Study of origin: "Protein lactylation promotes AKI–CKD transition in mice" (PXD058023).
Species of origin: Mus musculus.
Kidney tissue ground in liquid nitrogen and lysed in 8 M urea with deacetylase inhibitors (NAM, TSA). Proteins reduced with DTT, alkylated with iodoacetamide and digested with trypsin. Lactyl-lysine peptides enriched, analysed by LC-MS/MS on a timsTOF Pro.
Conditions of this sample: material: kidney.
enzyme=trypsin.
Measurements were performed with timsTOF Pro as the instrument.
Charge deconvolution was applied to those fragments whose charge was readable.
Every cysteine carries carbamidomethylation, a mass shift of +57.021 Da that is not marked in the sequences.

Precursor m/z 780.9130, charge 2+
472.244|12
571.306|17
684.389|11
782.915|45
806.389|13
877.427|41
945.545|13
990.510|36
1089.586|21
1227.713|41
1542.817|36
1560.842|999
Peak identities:
b4: 472.244
b5: 571.306
b6: 684.389
y7: 806.389
y8: 877.427
y9: 990.510
y10: 1089.586
Call: EGAK[hydroxyisobutyryl]VIATDINESK
Certainty: long shot
Lower-ranked matches: n/a